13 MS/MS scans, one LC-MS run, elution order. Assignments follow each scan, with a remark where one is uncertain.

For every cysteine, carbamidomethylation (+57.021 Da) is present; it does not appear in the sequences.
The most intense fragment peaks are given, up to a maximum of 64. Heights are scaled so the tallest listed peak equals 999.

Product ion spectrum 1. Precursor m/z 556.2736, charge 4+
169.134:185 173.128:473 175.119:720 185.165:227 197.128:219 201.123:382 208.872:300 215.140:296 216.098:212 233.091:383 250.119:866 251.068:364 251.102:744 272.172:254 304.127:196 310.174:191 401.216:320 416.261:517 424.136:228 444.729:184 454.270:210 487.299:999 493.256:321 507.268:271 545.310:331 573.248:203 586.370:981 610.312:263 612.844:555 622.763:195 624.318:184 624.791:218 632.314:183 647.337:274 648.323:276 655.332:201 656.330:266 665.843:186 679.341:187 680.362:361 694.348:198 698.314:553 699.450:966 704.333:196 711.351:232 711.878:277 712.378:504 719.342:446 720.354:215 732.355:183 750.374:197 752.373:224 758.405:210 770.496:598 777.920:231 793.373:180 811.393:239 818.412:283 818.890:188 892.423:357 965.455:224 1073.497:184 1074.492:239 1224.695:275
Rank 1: NYDDGTSDKPYGHALVAGIAR picked at isotope +2
How sure: fairly high
Calculated mass: 2219.0607 Da; Bond coverage: 10 of 20; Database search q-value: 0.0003
Fragment matches: y1 = 175.119, y4 = 416.261, y5 = 487.299, y6 = 586.370, y7 = 699.450, y8 = 770.496, y9++ = 454.270, y12 = 1224.695, y12++ = 612.844, y15++ = 777.920, y19+++ = 648.323, a2 = 250.119

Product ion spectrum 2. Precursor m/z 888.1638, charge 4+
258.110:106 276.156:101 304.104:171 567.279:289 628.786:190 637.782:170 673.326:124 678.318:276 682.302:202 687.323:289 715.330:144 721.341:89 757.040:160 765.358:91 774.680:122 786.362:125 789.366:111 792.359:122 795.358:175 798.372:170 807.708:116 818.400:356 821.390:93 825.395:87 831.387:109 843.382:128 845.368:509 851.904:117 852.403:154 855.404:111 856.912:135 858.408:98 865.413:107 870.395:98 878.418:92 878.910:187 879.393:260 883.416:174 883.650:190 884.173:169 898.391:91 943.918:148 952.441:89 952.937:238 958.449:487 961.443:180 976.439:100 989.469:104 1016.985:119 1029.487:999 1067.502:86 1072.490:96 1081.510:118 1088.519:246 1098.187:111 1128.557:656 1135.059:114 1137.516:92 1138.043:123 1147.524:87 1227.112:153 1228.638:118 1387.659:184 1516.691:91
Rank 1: EQSQHCKPAAHVTDISDKECVVALYDYQEK picked at isotope +1
How sure: high
Calculated mass: 3547.6348 Da; Bond coverage: 18 of 29; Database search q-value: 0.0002
Fragment matches: y2 = 276.156, y4 = 567.279, y5 = 682.302, y6 = 845.368, y7 = 958.449, y8 = 1029.487, y9 = 1128.557, y11 = 1387.659, y12 = 1516.691, y18++ = 1088.519, y19++ = 1138.043, b2 = 258.110, b7 = 898.391, b10 = 1137.516, b11++ = 637.782, b12++ = 687.323, b14++ = 795.358, b15++ = 851.904, b17++ = 952.937, b18++ = 1016.985, b18+++ = 678.318, b19++ = 1081.510, b19+++ = 721.341, b20+++ = 774.680, b21+++ = 807.708, b11-H2O++ = 628.786, b14-H2O++ = 786.362, b15-NH3++ = 843.382, b17-H2O++ = 943.918, b19-H2O++ = 1072.490, a7 = 870.395, prec-H2O++++ = 883.416, prec-NH3++++ = 883.650, b15++ isotope = 852.403

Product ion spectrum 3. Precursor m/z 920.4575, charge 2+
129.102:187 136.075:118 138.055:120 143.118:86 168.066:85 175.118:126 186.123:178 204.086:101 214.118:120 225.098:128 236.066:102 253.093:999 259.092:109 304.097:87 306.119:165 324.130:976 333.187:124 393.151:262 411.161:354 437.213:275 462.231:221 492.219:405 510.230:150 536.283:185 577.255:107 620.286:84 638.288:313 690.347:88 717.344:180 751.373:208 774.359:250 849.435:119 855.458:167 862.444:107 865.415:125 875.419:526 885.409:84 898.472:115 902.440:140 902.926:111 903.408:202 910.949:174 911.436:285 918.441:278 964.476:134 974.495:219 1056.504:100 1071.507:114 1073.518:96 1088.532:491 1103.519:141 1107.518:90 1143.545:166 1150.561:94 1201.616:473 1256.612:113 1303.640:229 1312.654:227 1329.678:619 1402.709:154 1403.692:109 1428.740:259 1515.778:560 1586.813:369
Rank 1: DHASVQLNVGQIDETGR picked at isotope +1
How sure: high
Calculated mass: 1837.8919 Da; Bond coverage: 14 of 16; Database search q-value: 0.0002
Fragment matches: y1 = 175.118, y3 = 333.187, y4 = 462.231, y5 = 577.255, y6 = 690.347, y8 = 875.419, y9 = 974.495, y10 = 1088.532, y11 = 1201.616, y12 = 1329.678, y13 = 1428.740, y14 = 1515.778, y15 = 1586.813, y16++ = 862.444, b2 = 253.093, b3 = 324.130, b4 = 411.161, b5 = 510.230, b6 = 638.288, b7 = 751.373, b8 = 865.415, b9 = 964.476, y10-NH3 = 1071.507, y12-NH3 = 1312.654, b3-H2O = 306.119, b4-H2O = 393.151, b5-H2O = 492.219, a2 = 225.098, prec-H2O++ = 910.949, prec-NH3++ = 911.436, int NV-CO = 186.123, int NV = 214.118

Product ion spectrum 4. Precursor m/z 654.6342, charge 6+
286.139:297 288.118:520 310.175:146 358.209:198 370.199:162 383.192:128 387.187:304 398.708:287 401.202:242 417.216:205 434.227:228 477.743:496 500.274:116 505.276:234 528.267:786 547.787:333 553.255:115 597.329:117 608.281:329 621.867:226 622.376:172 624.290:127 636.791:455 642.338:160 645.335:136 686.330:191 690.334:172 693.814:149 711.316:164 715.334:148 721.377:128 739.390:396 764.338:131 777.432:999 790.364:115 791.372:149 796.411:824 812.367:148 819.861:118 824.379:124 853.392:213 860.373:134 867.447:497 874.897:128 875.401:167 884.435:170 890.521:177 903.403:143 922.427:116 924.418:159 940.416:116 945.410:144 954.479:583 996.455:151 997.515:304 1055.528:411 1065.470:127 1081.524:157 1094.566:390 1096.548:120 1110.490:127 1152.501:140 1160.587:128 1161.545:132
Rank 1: ITGEVEGLTEGEHGFHVHQFGDGTNGCTSAGPHFNPK picked at isotope +2
How sure: medium
Competing matches: ITGEVEGLTEGEHGFHVHQFGDGTN[Deamidated]GCTSAGPHFNPK picked at isotope +1 - very low
Either deamidation, or the instrument picked a heavier isotope.
Fragment matches (best match): y3 = 358.209, y4 = 505.276, y5 = 642.338, y6 = 739.390, y6++ = 370.199, y7 = 796.411, y7++ = 398.708, y8 = 867.447, y8++ = 434.227, y9 = 954.479, y9++ = 477.743, y10 = 1055.528, y10++ = 528.267, y11++ = 608.281, y12++ = 636.791, y13++ = 693.814, b4 = 401.202, b5 = 500.274, b7 = 686.330, y15-NH3++ = 764.338, b4-H2O = 383.192, int GEV = 286.139, int TGE = 288.118, int TGEV = 387.187

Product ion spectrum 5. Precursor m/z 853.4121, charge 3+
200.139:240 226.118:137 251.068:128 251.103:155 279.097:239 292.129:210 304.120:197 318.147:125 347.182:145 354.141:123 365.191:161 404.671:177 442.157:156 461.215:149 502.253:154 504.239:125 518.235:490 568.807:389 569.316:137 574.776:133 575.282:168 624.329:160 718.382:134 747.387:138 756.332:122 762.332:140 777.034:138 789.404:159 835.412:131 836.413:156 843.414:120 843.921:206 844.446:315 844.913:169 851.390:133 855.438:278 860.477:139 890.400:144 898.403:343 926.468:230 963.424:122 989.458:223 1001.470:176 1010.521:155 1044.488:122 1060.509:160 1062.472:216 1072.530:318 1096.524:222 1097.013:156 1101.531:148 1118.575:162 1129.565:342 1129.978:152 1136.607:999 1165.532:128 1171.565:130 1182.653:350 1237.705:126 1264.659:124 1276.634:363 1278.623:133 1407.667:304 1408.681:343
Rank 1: NIHGDTPYHIMFGPDICGPGTKK picked at isotope +3
How sure: fairly high
Calculated mass: 2554.2097 Da; Bond coverage: 9 of 22; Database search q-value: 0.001
Fragment matches: y7 = 747.387, y8 = 860.477, y10 = 1072.530, y11 = 1129.565, y12 = 1276.634, y13 = 1407.667, b3 = 365.191, b8 = 898.403, b9++ = 518.235, b10++ = 574.776, y18-NH3++ = 1001.470, b3-H2O = 347.182, a2 = 200.139, b10++ isotope = 575.282, y13 isotope = 1408.681

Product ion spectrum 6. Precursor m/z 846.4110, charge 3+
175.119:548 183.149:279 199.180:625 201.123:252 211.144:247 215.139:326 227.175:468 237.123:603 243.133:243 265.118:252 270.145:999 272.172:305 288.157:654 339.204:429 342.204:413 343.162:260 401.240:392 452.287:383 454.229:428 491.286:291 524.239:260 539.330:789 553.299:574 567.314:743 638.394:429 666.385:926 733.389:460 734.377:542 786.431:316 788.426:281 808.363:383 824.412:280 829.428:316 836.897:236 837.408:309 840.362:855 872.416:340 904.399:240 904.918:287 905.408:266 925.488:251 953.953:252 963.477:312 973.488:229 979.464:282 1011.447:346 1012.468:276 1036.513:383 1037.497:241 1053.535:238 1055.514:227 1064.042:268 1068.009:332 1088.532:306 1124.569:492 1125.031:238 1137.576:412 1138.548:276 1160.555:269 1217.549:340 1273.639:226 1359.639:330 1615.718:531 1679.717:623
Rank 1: SSILLDVKPWDDETDM[Oxidation]KELER picked at isotope +2
How sure: low
Competing matches: SSIILDVKPWDDETDM[Oxidation]KELER picked at isotope +2 - low
Leucine and isoleucine cannot be told apart here.
Fragment matches (best match): y1 = 175.119, y8 = 1037.497, y13 = 1679.717, y13++ = 840.362, y14++ = 904.399, y15++ = 953.953, y16++ = 1011.447, y17++ = 1068.009, b3 = 288.157, b4 = 401.240, y13-CH4SO = 1615.718, y13-CH4SO++ = 808.363, y14-CH4SO++ = 872.416, y16-CH4SO++ = 979.464, b3-H2O = 270.145, prec-CH4SO+++ = 824.412, int LLD = 342.204

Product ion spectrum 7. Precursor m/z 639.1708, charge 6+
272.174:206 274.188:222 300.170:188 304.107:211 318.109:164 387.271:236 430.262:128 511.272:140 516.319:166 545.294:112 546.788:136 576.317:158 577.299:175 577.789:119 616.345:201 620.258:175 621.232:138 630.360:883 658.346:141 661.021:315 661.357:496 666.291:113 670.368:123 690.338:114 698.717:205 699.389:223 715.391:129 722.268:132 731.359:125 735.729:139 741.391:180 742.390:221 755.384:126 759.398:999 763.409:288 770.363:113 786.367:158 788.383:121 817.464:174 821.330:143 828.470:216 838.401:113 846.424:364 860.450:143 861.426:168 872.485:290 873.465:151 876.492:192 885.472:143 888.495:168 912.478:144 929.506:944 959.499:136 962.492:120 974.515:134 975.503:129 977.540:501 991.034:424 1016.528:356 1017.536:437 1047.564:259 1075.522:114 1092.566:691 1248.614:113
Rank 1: LSGDLNPIHIDPDFAQLGGFSRPILHGLSTFGHAAR picked at isotope +3
How sure: medium
Competing matches: LSGDLN[Deamidated]PIHIDPDFAQLGGFSRPILHGLSTFGHAAR picked at isotope +2 - very low
Either deamidation, or the instrument picked a heavier isotope.
Fragment matches (best match): y5 = 511.272, y6 = 658.346, y7 = 759.398, y8 = 846.424, y9 = 959.499, y10 = 1016.528, y11++ = 577.299, y19++ = 991.034, y19+++ = 661.021, y20++ = 1047.564, y20+++ = 698.717, y21+++ = 741.391, y3-NH3 = 300.170, int PIHID = 576.317, y19+++ isotope = 661.357, y10 isotope = 1017.536

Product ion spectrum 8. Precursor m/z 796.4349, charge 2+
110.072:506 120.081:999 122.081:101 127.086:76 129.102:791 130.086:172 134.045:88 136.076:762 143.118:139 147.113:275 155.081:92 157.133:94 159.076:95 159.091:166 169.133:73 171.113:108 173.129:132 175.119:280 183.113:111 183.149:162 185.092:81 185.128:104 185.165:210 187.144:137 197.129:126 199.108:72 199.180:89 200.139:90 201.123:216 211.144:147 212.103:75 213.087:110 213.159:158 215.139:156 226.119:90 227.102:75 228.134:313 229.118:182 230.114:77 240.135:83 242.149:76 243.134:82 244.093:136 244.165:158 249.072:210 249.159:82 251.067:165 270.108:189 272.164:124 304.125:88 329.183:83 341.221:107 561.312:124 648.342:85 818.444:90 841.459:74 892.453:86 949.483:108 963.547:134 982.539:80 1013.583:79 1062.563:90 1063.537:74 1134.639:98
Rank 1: SALASVIMGLSPM[Oxidation]LGK picked at isotope +1
How sure: fairly high
Calculated mass: 1589.8521 Da; Bond coverage: 8 of 15; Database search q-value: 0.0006
Fragment matches: y1 = 147.113, y5 = 561.312, y6 = 648.342, y8 = 818.444, y9 = 949.483, y10 = 1062.563, b2 = 159.076, b3 = 272.164, y1-H2O = 129.102, y1-NH3 = 130.086, a3 = 244.165

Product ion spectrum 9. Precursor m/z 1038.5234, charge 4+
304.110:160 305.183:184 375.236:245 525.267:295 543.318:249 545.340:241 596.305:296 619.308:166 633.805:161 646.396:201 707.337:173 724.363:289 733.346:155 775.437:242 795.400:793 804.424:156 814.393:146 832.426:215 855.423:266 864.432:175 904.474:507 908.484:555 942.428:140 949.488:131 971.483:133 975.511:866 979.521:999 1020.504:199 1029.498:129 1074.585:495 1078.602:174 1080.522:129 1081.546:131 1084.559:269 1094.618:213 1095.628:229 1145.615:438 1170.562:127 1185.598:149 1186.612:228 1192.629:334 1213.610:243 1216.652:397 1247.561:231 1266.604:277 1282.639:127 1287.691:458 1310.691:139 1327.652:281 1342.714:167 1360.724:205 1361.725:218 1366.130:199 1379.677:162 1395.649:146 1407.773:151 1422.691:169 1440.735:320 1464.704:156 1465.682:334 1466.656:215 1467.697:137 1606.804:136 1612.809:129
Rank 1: YGIDAVNVGDEGGFAPNIQDNREGLELLNVAIAQAGYTGK picked at isotope +2
How sure: fairly high
Calculated mass: 4148.0451 Da; Bond coverage: 16 of 39; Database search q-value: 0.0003
Fragment matches: y3 = 305.183, y5 = 525.267, y6 = 596.305, y7 = 724.363, y8 = 795.400, y9 = 908.484, y10 = 979.521, y11 = 1078.602, y12 = 1192.629, y25++ = 1342.714, b6 = 619.308, b7 = 733.346, b8 = 832.426, b13 = 1247.561, b15 = 1465.682, b26++ = 1366.130, b27++ = 1422.691, y7-NH3 = 707.337, y13-H2O = 1287.691, b8-H2O = 814.393, b31-NH3++ = 1612.809, a8 = 804.424

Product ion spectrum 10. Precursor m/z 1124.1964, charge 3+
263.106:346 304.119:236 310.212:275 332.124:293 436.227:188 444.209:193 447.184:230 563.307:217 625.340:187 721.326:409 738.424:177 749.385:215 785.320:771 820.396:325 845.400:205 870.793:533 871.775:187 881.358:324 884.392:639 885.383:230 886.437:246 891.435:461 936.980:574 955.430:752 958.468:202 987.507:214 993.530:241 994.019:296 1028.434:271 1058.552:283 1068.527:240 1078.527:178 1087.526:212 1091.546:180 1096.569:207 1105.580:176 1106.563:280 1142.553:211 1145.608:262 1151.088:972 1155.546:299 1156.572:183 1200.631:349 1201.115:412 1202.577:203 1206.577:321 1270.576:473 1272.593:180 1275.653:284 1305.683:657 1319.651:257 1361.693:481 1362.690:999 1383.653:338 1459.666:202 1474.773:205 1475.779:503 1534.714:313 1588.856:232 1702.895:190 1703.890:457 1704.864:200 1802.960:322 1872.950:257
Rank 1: EKMDLIDLEDEQIDAEVLDSLAVSM[Oxidation]DNFR picked at isotope +1
How sure: fairly high
Calculated mass: 3368.5640 Da; Bond coverage: 12 of 28; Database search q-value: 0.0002
Fragment matches: y3 = 436.227, y6 = 785.320, y7 = 884.392, y8 = 955.430, y9 = 1068.527, y10 = 1155.546, y11 = 1270.576, y12 = 1383.653, b7 = 845.400, b9 = 1087.526, b10 = 1202.577, b12 = 1459.666, y7-CH4SO = 820.396, y8-CH4SO = 891.435, y10-CH4SO = 1091.546, y11-CH4SO = 1206.577, y12-CH4SO = 1319.651, b12-H2O++ = 721.326

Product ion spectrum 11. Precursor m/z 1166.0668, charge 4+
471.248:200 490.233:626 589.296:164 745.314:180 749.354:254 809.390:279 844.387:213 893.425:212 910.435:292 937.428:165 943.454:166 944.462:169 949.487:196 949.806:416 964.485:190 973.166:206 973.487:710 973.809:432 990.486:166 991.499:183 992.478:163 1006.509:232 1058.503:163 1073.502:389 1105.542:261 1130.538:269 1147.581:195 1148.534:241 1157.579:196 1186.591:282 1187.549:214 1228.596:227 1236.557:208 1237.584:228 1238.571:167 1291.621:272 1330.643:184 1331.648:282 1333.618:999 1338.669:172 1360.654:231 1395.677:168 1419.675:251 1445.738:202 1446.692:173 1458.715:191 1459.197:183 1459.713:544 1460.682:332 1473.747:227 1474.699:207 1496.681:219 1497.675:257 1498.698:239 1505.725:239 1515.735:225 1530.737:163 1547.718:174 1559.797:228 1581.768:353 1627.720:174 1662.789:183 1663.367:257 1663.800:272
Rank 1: ILEDLGAQMEEALILDNKYTEHSTVDLAQQWDQLDQLAM[Oxidation]R picked at isotope +1
How sure: low
Competing matches: ILEDLGAQMEEALILDN[Deamidated]KYTEHSTVDLAQQWDQLDQLAM[Oxidation]R - very low
Either deamidation, or the instrument picked a heavier isotope.
Fragment matches (best match): y6 = 749.354, y8 = 990.486, y9 = 1105.542, y10 = 1291.621, y11 = 1419.675, y12 = 1547.718, y16++ = 973.487, b4 = 471.248, y12-NH3 = 1530.737, y16-H2O++ = 964.485, y18-H2O++ = 1058.503, b13-H2O = 1395.677, b21-H2O++ = 1186.591

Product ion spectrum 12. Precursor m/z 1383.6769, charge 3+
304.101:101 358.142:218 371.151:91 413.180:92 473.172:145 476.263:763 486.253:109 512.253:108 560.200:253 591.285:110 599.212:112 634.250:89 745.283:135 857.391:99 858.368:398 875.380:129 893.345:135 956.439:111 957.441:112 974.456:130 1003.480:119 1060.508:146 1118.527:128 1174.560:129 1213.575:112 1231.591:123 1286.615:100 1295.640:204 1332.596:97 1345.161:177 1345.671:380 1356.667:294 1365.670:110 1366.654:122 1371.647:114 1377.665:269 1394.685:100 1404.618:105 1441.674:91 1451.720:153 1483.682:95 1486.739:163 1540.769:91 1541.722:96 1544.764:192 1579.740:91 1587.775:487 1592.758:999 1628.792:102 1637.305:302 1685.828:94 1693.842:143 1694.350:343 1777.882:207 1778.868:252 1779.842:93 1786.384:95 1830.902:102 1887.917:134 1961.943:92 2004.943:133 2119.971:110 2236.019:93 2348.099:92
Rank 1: QVM[Oxidation]DSGQLVSDALVVELIDDNLGKPECANGFLLDGFPR picked at isotope +1
How sure: fairly high
Calculated mass: 4147.0242 Da; Bond coverage: 17 of 37; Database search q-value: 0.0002
Fragment matches: y4 = 476.263, y5 = 591.285, y12 = 1366.654, y14 = 1592.758, y16 = 1777.882, y18 = 2004.943, y19 = 2119.971, y19++ = 1060.508, y21 = 2348.099, y21++ = 1174.560, y23++ = 1295.640, y24++ = 1345.161, y25++ = 1394.685, y27++ = 1486.739, y29++ = 1587.775, y30++ = 1637.305, y31++ = 1693.842, y33++ = 1786.384, b6 = 634.250, b8 = 875.380, b9 = 974.456, y23-H2O++ = 1286.615, y30-NH3++ = 1628.792, b3-NH3 = 358.142, b4-NH3 = 473.172, b5-NH3 = 560.200, b7-NH3 = 745.283, b8-H2O = 857.391, b8-NH3 = 858.368, b9-H2O = 956.439, b9-NH3 = 957.441, b14-H2O = 1441.674, b15-H2O = 1540.769, b15-NH3 = 1541.722, prec-NH3+++ = 1377.665, y24++ isotope = 1345.671, y31++ isotope = 1694.350

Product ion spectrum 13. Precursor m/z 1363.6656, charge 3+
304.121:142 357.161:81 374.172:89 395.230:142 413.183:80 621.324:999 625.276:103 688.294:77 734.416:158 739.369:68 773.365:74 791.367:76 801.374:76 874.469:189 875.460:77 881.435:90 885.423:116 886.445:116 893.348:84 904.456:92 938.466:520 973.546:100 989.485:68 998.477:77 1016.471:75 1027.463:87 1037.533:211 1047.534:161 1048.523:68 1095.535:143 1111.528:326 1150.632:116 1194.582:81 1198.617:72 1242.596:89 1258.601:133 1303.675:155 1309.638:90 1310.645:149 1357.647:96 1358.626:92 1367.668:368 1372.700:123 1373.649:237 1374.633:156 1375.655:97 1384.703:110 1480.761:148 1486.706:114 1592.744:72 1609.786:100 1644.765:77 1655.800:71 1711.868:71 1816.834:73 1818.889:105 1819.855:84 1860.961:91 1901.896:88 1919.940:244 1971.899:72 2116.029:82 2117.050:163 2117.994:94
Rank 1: FIEGSWAILFAHPADYTPVCTTELGCLVGM[Oxidation]IPEFTK picked at isotope +2
How sure: high
Calculated mass: 4085.9617 Da; Bond coverage: 19 of 35; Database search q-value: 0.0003
Fragment matches: y3 = 395.230, y5 = 621.324, y6 = 734.416, y7 = 881.435, y8 = 938.466, y9 = 1037.533, y10 = 1150.632, y11 = 1310.645, y12 = 1367.668, y13 = 1480.761, y14 = 1609.786, y17 = 1971.899, y23++ = 1309.638, b7 = 791.367, b8 = 904.456, b12 = 1372.700, b15 = 1655.800, b16 = 1818.889, b17 = 1919.940, b19 = 2116.029, y8-CH4SO = 874.469, y12-CH4SO = 1303.675, y14-NH3 = 1592.744, b7-H2O = 773.365, b8-H2O = 886.445, b17-H2O = 1901.896, int PVC = 357.161, int PEF = 374.172, int PVCTTE = 688.294, b19 isotope = 2117.050

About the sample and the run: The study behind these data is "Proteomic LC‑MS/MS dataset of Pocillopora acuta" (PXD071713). Species of origin: Pocillopora acuta. Protease for the digest: trypsin. Tandem mass spectra were obtained on Q Exactive HF by means of HCD fragmentation.